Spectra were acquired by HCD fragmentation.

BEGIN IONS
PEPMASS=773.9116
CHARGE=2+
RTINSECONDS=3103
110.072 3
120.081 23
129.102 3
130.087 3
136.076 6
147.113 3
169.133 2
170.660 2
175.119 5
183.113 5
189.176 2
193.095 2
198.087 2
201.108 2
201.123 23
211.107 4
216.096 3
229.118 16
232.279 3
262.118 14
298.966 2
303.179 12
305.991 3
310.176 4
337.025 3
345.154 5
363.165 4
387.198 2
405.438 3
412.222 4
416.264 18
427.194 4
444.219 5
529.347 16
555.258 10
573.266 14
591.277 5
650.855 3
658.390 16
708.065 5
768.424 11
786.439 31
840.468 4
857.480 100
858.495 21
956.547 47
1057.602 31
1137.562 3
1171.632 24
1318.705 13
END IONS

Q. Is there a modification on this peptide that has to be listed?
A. The answer is no.

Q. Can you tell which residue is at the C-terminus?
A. R (arginine).

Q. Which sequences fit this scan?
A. EVFNTVAQELLQR (confidence 0.99)

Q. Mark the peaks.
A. 175.12 is y1, 303.18 is y2, 416.26 is y3, 529.35 is y4, 658.39 is y5, 786.44 is y6, 857.48 is y7, 956.55 is y8, 1057.60 is y9, 1171.63 is y10, 1318.71 is y11, 229.12 is b2, 591.28 is b5, 768.42 is y6-H2O, 840.47 is y7-NH3, 650.86 is y11-H2O++, 211.11 is b2-H2O, 573.27 is b5-H2O, 201.12 is a2, 198.09 is internal NT-H2O, 216.10 is internal NT, 262.12 is internal FN, 345.15 is internal FNT-H2O, 363.17 is internal FNT, 120.08 is imm(F)

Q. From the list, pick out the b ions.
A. b2 and b5.

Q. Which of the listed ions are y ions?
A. y1, y2, y3, y4, y5, y6, y7, y8, y9, y10 and y11.

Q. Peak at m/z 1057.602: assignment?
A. For m/z 1057.602, the assignment is y9: the last 9 residues (TVAQELLQR), charge 1+.

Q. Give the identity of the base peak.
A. The ion at m/z 857.480 is y7, corresponding to the last 7 residues (AQELLQR), charge 1+.